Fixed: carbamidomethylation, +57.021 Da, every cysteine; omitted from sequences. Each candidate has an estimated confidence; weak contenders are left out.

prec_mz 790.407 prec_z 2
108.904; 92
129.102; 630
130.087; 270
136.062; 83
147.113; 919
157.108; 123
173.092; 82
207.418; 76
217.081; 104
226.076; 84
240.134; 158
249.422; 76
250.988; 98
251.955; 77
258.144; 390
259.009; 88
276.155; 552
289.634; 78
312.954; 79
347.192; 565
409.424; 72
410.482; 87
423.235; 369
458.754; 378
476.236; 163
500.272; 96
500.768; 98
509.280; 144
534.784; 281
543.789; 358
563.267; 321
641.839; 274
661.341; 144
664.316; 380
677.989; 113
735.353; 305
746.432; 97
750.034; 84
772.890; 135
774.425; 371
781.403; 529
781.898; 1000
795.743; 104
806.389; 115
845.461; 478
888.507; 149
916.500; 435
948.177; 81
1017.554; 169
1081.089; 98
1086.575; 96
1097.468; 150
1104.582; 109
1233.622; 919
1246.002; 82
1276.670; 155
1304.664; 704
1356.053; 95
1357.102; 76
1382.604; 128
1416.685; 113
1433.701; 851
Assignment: RYGAVNIAATSEAEK
Confidence: firm
Modified residues: none; Matched intensity: 81%; Backbone bonds with an ion: 9 of 14; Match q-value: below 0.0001; Protein's organism: Cupriavidus necator; Measured neutral mass: 1578.799 Da
Fragment ions: y1-H2O (129.102); y1-NH3 (130.087); y1 (147.113); int. AT (173.092); int. SE (217.081); y2-H2O (258.144); y2 (276.155); y3 (347.192); b8++ (423.235); b9++ (458.754); y4 (476.236); b10-H2O++ (500.272); b10-NH3++ (500.768); b10++ (509.280); b11-H2O++ (543.789); y5 (563.267); b6 (661.341); y6 (664.316); y7 (735.353); a7 (746.432); b7 (774.425); precursor-H2O++ (781.403); precursor-NH3++ (781.898); y8 (806.389); b8 (845.461); a9 (888.507); b9 (916.500); b10 (1017.554); b11-H2O (1086.575); b11 (1104.582); b12 (1233.622); a13 (1276.670); b13 (1304.664); b14-NH3 (1416.685); b14 (1433.701)

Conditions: The sample was taken from Cupriavidus necator H16. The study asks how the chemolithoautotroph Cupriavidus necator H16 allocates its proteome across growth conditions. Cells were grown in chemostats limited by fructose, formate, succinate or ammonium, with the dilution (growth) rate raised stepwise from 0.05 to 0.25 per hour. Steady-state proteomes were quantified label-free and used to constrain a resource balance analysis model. Experimental condition: strain: H16 (DSM 428); genome: GCA_000009285.2; material: whole cells; setting: chemostat steady state; medium: minimal medium, ammonium limitation (fructose carbon source); dilution rate: 0.20 per hour. Proteins were subjected to digestion with trypsin. Tandem mass spectra were obtained on Q Exactive HF by means of HCD fragmentation.